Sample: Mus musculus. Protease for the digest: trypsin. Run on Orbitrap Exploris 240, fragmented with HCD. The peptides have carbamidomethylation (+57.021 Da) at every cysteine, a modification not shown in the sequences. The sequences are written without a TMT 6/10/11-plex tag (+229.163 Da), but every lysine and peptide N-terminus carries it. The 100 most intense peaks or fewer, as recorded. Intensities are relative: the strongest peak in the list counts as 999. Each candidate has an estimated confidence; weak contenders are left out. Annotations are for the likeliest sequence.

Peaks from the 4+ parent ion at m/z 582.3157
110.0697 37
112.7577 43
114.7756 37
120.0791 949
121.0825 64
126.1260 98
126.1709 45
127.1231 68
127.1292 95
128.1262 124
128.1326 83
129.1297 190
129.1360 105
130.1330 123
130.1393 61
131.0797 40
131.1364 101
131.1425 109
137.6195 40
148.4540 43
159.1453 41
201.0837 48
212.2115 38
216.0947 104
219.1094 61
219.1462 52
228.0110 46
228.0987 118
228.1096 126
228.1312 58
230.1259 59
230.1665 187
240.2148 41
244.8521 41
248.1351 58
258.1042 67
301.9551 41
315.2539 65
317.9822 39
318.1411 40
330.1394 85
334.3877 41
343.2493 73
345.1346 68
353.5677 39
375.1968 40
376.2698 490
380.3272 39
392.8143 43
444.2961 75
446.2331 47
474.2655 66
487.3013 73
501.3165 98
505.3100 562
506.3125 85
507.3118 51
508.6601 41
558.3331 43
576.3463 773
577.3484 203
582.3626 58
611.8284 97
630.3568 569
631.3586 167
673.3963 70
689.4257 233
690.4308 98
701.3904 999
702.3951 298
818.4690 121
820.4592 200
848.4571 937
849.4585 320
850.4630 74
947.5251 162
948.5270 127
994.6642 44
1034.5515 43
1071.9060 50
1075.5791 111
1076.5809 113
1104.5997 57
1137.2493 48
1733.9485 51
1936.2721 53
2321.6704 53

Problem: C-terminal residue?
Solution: K, that is, lysine.

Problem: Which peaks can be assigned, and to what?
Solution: 120.0791 (immonium F); 121.0825 (immonium F isotope); 126.1260 (tag reporter); 127.1231 (tag reporter); 127.1292 (tag reporter); 128.1262 (tag reporter); 128.1326 (tag reporter); 129.1297 (tag reporter); 129.1360 (tag reporter); 130.1330 (tag reporter); 130.1393 (tag reporter); 131.1364 (tag reporter); 131.1425 (tag reporter); 201.0837 (int EA); 216.0947 (int SQ); 219.1094 (int AF); 228.1312 (int VQ); 230.1665 (whole tag); 258.1042 (int QE); 315.2539 (a_1); 343.2493 (b_1); 345.1346 (int SQE); 375.1968 (int FVQ); 376.2698 (y_1); 444.2961 (b_2); 446.2331 (int AFVQ); 487.3013 (y_2-H2O); 501.3165 (b_3); 505.3100 (y_2); 506.3125 (y_2 isotope); 507.3118 (y_2 2nd isotope); 558.3331 (y_3-H2O); 576.3463 (y_3); 577.3484 (y_3 isotope); 630.3568 (b_4); 631.3586 (b_4 isotope); 673.3963 (a_5); 689.4257 (y_4); 690.4308 (y_4 isotope); 701.3904 (b_5); 702.3951 (b_5 isotope); 818.4690 (y_5); 820.4592 (a_6); 848.4571 (b_6); 849.4585 (b_6 isotope); 850.4630 (b_6 2nd isotope); 947.5251 (b_7); 948.5270 (b_7 isotope); 1075.5791 (b_8); 1076.5809 (b_8 isotope); 1104.5997 (y_8)

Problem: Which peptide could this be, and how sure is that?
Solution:
* ITGEAFVQFASQELAEK (99%)

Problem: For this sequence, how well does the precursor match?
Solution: Theory gives m/z 582.3228; the error is then -12.2 ppm.

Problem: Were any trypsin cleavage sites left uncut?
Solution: Zero.

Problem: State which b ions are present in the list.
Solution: b1, b2, b3, b4, b5, b6, b7 and b8.